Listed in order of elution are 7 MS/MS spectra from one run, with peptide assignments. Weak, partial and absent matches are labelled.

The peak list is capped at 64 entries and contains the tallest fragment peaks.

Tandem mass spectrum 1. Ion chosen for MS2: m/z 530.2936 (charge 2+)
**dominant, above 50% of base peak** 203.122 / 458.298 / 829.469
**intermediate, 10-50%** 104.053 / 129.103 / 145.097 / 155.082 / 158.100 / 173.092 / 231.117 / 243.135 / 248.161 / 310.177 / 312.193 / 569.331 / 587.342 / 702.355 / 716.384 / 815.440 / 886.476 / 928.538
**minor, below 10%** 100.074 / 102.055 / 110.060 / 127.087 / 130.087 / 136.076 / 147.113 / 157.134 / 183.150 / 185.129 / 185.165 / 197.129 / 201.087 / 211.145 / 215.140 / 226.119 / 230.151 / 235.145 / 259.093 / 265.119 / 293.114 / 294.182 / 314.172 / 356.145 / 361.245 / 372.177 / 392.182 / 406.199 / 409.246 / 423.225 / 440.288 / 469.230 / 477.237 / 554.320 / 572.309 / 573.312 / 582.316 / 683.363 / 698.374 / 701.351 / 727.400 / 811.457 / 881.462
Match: MVLDLELLN
Reliability: 0.35
Also possible: another sequence or form [0.65]
Fragment ions:
m/z 716.384: y6
m/z 829.469: y7 +L
m/z 928.538: y8 +V
m/z 231.117: b2 +MV
m/z 572.309: b5 +LDL
m/z 701.351: b6 +E
m/z 698.374: y6-H2O
m/z 811.457: y7-H2O
m/z 203.122: a2
m/z 102.055: imm(E)
m/z 104.053: imm(M)

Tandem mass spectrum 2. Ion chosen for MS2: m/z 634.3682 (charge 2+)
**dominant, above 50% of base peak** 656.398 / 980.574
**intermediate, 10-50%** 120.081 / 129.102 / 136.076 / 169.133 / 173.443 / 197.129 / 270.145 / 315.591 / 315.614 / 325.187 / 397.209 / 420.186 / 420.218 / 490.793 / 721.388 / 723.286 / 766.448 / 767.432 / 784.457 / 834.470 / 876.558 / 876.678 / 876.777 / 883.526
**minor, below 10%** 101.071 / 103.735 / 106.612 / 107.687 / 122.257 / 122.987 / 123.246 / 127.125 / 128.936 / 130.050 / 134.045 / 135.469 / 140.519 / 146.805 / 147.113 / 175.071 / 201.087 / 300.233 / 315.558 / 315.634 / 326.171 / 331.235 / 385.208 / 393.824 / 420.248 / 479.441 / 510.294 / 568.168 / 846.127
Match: SSLPVQPEVALK
Reliability: 0.99
Fragment ions:
m/z 147.113: y1 +K
m/z 331.235: y3 +AL
m/z 656.398: y6 +PEV
m/z 784.457: y7 +Q
m/z 883.526: y8 +V
m/z 980.574: y9 +P
m/z 490.793: y9^2+
m/z 175.071: b2 +SS
m/z 385.208: b4 +LP
m/z 129.102: y1-H2O
m/z 766.448: y7-H2O
m/z 767.432: y7-NH3
m/z 270.145: b3-H2O
m/z 169.133: int. PV-CO
m/z 197.129: int. PV
m/z 325.187: int. PVQ
m/z 326.171: int. PEV
m/z 397.209: int. PEVA
m/z 510.294: int. PEVAL
m/z 101.071: imm(Q)

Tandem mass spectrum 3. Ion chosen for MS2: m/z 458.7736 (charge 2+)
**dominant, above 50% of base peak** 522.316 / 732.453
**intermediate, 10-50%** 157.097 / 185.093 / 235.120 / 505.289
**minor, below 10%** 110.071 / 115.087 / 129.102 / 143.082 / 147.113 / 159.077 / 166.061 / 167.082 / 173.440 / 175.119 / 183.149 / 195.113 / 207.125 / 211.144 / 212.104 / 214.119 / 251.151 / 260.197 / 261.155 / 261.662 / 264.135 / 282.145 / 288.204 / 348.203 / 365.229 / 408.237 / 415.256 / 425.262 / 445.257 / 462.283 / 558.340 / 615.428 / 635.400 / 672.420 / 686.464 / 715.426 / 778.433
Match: SPPIPHLR
Reliability: 0.99
Fragment ions:
m/z 175.119: y1 +R
m/z 288.204: y2 +L
m/z 425.262: y3 +H
m/z 522.316: y4 +P
m/z 261.662: y4^2+
m/z 635.400: y5 +I
m/z 732.453: y6 +P
m/z 415.256: y7^2+ +P
m/z 185.093: b2 +SP
m/z 282.145: b3 +P
m/z 408.237: y3-NH3
m/z 505.289: y4-NH3
m/z 715.426: y6-NH3
m/z 167.082: b2-H2O
m/z 264.135: b3-H2O
m/z 157.097: a2
m/z 183.149: int. PI-CO
m/z 195.113: int. PP
m/z 207.125: int. PH-CO
m/z 211.144: int. PI
m/z 235.120: int. PH
m/z 251.151: int. HL
m/z 348.203: int. IPH
m/z 445.257: int. PIPH
m/z 558.340: int. PIPHL
m/z 110.071: imm(H)

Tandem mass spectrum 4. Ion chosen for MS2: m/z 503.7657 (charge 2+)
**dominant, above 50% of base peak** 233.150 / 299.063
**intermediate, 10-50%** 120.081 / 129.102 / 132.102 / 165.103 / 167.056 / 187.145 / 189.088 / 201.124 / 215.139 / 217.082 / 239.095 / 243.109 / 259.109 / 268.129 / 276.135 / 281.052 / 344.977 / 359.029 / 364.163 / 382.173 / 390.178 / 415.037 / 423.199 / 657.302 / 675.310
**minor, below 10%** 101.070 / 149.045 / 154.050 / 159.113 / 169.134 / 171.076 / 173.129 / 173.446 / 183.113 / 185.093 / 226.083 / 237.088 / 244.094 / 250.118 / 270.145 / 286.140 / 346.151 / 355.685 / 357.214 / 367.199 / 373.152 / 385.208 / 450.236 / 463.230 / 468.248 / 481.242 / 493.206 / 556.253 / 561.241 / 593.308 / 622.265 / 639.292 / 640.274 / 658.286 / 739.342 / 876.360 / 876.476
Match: FQNPSTVTL
Reliability: 0.90
Fragment ions:
m/z 132.102: y1 +L
m/z 233.150: y2 +T
m/z 276.135: b2 +FQ
m/z 390.178: b3 +N
m/z 675.310: b6 +PST
m/z 215.139: y2-H2O
m/z 259.109: b2-NH3
m/z 373.152: b3-NH3
m/z 556.253: b5-H2O
m/z 657.302: b6-H2O
m/z 658.286: b6-NH3
m/z 268.129: int. PST-H2O
m/z 286.140: int. PST
m/z 385.208: int. PSTV
m/z 101.070: imm(Q)
m/z 120.081: imm(F)

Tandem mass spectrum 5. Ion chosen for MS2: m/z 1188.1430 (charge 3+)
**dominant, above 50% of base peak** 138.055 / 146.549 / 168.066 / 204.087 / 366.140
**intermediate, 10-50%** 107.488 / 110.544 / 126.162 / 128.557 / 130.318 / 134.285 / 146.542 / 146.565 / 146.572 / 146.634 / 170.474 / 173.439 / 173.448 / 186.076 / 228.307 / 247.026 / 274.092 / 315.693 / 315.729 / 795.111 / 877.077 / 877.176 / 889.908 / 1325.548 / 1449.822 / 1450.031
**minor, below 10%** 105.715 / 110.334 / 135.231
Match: no peptide assigned

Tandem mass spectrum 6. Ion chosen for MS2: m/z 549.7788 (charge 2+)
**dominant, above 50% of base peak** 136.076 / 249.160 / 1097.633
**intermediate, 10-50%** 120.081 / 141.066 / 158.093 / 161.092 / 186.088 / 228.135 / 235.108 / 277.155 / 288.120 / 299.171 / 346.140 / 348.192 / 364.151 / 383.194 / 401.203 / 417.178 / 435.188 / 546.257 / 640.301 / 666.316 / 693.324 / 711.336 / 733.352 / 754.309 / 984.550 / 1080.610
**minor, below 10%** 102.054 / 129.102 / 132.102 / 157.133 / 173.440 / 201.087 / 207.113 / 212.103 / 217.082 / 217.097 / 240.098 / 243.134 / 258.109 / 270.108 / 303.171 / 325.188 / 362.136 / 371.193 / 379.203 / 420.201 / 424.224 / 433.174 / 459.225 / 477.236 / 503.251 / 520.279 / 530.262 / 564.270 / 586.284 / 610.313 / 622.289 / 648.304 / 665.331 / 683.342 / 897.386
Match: YLFSEALNAA
Reliability: 0.90
Fragment ions:
m/z 161.092: y2 +AA
m/z 277.155: b2 +YL
m/z 424.224: b3 +F
m/z 640.301: b5 +SE
m/z 711.336: b6 +A
m/z 258.109: y3-NH3
m/z 371.193: y4-NH3
m/z 622.289: b5-H2O
m/z 693.324: b6-H2O
m/z 249.160: a2
m/z 683.342: a6
m/z 270.108: int. SEA-H2O
m/z 288.120: int. SEA
m/z 299.171: int. ALN
m/z 346.140: int. FSE-H2O
m/z 348.192: int. LFS
m/z 364.151: int. FSE
m/z 401.203: int. SEAL
m/z 435.188: int. FSEA
m/z 477.236: int. LFSE
m/z 102.054: imm(E)
m/z 120.081: imm(F)
m/z 136.076: imm(Y)

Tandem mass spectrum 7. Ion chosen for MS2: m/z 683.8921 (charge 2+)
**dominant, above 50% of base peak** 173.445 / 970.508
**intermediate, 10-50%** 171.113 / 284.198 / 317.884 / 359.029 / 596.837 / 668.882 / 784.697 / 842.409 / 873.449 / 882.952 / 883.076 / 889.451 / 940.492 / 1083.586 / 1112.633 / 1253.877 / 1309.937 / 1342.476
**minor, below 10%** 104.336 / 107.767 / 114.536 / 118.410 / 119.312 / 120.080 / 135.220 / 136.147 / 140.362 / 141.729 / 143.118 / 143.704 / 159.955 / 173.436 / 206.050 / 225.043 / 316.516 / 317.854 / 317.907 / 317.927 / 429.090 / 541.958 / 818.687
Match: no reliable match

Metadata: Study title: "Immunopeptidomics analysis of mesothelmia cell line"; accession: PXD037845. This sample is of Homo sapiens origin. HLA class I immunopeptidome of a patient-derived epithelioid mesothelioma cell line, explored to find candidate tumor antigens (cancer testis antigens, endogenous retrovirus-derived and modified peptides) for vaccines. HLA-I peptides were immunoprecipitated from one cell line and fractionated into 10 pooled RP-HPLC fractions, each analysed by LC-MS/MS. The peptides were analyzed without enzymatic digestion. Instrument | Orbitrap Fusion.